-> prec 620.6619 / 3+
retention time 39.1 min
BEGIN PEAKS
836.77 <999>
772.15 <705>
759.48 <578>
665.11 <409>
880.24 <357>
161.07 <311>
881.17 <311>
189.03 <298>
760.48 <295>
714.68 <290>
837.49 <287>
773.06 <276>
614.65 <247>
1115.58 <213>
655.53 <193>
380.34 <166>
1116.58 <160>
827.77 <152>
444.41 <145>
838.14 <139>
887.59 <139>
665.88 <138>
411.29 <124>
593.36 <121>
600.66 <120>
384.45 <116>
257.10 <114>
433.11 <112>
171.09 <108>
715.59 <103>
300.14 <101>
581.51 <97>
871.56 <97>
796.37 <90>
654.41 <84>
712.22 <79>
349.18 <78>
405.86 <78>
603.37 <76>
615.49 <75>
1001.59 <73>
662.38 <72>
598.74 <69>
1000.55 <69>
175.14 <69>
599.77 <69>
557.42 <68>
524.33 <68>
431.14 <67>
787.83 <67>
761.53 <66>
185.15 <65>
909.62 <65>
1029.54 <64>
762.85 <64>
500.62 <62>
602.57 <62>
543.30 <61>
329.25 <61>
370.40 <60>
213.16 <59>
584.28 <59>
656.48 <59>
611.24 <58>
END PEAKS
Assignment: TSEDVTNLLKPTGLTDR [99%]
Calculated mass: 1858.9636 Da; Precursor mass error: +0.1 ppm; Explained intensity: 55%; Bonds covered: 12 of 16; Source protein: Uncharacterized protein (Ccel_3289, B8I122); Position in protein: 102-118; Measured neutral mass: 1858.964 Da; Stretches of unproven order: T12-D16
Ion assignments:
836.77: y15++
772.15: y14++
759.48: y7+
665.11: y12++
880.24: y16++
161.07: a2+
189.03: b2+
760.48: y7+ isotope
714.68: y13++
614.65: y11++
380.34: y7++
444.41: y8++
887.59: y8+
433.11: b4+
171.09: b2-H2O+
300.14: b3-H2O+
662.38: y6+
1000.55: y9+
175.14: y1+
557.42: y10++

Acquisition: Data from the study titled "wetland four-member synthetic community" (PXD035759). Conditions of this sample: organism: Ruminiclostridium cellulolyticum + Desulfovibrio vulgaris + Methanospirillum hungatei + Methanosaeta concilii; strain: H10 + Hildenborough + JF-1 + GP6; material: cells (quad-culture cell pellet); medium: modified VM medium with 10 g/L cellulose. Digestion of the proteins employed trypsin. Acquired on LTQ Orbitrap Elite with HCD. Low-resolution MS/MS; allow 0.5 m/z on fragment masses.